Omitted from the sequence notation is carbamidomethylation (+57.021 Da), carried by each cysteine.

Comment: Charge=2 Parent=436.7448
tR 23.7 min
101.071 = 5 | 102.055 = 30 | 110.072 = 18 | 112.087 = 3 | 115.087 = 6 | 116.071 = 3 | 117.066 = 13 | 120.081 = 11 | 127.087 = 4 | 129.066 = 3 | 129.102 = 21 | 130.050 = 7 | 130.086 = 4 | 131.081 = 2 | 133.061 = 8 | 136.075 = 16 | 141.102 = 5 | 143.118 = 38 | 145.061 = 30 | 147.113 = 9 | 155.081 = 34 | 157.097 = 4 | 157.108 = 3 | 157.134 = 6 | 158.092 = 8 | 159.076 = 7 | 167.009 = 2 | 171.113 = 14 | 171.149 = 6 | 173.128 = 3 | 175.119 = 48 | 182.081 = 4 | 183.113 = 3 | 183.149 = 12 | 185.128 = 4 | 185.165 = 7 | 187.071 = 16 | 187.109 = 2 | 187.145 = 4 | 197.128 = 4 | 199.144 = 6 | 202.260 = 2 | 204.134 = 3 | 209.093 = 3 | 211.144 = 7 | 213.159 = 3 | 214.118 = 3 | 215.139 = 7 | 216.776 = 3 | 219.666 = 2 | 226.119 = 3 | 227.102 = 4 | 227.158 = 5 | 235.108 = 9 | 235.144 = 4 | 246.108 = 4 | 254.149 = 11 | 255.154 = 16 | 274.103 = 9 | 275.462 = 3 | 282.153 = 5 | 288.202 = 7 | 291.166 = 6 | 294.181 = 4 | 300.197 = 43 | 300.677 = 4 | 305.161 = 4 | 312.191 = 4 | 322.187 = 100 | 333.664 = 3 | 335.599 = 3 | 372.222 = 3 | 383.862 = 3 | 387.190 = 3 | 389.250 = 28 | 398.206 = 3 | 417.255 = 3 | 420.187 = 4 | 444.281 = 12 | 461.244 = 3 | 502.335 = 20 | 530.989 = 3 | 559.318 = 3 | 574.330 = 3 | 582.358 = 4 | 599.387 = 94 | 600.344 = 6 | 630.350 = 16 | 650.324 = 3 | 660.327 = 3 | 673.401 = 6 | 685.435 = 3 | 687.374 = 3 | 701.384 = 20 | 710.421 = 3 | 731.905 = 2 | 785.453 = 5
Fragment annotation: 175.119 y1 +R, 288.202 y2 +I, 389.250 y3 +T, 502.335 y4 +L, 599.387 y5 +P, 300.197 y5++, 785.453 y7 +GE, 145.061 b2 +SG, 274.103 b3 +E, 157.108 y1-H2O, 158.092 y1-NH3, 372.222 y3-NH3, 582.358 y5-NH3, 710.421 y6-H2O, 117.066 a2, 246.108 a3, 294.181 int PLT-H2O, 312.191 int PLT, 102.055 immonium E, 112.087 immonium R-NH3
Likeliest peptide: SGEPLTIR
Certainty: almost certain
Monoisotopic mass: 871.4763 Da; Error: -1.5 ppm; Explained intensity: 37%; Source protein: Uncharacterized protein Rv2001 (Rv2001, P9WLN5); Protein positions: 216-223; Neutral mass: 871.475 Da

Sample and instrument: Organisms in this study: Homo sapiens and Mycobacterium tuberculosis H37Rv. Proteolytic enzyme: trypsin. These spectra were measured on Q Exactive HF-X.